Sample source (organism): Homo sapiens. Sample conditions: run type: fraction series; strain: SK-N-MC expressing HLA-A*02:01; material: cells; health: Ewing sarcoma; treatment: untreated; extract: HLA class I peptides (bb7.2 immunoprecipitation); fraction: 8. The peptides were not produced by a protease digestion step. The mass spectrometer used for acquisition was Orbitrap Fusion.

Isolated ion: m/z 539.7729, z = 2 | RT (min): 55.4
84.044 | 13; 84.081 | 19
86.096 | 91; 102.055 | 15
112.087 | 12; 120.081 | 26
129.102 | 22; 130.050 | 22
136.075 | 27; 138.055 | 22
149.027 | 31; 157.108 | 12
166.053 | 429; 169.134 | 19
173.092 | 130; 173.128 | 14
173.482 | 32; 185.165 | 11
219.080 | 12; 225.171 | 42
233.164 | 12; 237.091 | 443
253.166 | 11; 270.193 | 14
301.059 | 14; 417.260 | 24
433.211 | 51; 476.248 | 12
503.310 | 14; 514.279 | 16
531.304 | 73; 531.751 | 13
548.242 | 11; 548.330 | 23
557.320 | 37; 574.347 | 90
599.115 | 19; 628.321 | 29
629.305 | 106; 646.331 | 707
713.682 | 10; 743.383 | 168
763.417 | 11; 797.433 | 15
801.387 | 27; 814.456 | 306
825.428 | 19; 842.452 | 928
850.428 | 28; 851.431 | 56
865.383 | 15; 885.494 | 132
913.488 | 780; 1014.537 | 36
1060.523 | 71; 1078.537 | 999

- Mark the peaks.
  - immonium L/I, 86.096
- y1-CH4SO+, 102.055
- immonium R-NH3, 112.087
- immonium F, 120.081
- y1+, 166.053
- y2-CH4SO+, 173.092
- y2-H2O+, 219.080
- y2+, 237.091
- b2-NH3+, 253.166
- b2+, 270.193
- b3+, 417.260
- y4+, 433.211
- a4+, 503.310
- b4-NH3+, 514.279
- b4+, 531.304
- y5+, 548.242
- b5-H2O+, 628.321
- b5-NH3+, 629.305
- b5+, 646.331
- b6+, 743.383
- a7+, 814.456
- b7-NH3+, 825.428
- b7+, 842.452
- a8+, 885.494
- b8+, 913.488
- precursor+, 1078.537

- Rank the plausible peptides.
  RLFNDPVAM[Oxidation]
Assignment confidence: high

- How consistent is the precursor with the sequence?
  The computed m/z is 539.7711; the error is therefore +3.3 ppm.

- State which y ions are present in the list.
  y1, y2, y4 and y5.